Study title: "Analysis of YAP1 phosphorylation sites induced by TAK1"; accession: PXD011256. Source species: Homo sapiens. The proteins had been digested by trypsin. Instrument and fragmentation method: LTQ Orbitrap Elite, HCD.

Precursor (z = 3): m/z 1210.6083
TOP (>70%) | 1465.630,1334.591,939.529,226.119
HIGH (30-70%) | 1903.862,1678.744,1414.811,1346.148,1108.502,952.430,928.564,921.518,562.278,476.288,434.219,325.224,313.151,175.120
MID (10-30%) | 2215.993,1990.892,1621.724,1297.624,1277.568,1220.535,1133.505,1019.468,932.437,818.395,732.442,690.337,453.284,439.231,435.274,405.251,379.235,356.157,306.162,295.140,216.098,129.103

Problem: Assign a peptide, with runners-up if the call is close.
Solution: ISQSAPVKQPPPLAPQSPQGGVMGGSNSNQQQQMR (99%)

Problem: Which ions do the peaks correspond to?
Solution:
m/z 175.120: y1
m/z 216.098: internal SQ
m/z 226.119: internal QP
m/z 295.140: internal PQS-H2O
m/z 306.162: y2
m/z 313.151: internal PQS
m/z 325.224: internal PVK
m/z 379.235: internal PPLA
m/z 405.251: internal PPPL
m/z 434.219: y3
m/z 439.231: internal PQGGV
m/z 453.284: internal PVKQ
m/z 476.288: internal PPPLA
m/z 562.278: y4
m/z 690.337: y5
m/z 818.395: y6
m/z 921.518: b9-H2O
m/z 932.437: y7
m/z 939.529: b9
m/z 952.430: y18++
m/z 1019.468: y8
m/z 1108.502: y21++
m/z 1133.505: y9
m/z 1277.568: y11
m/z 1297.624: y25++
m/z 1334.591: y12
m/z 1346.148: y26++
m/z 1414.811: b14
m/z 1465.630: y13
m/z 1621.724: y15
m/z 1678.744: y16
m/z 1903.862: y18
m/z 1990.892: y19
m/z 2215.993: y21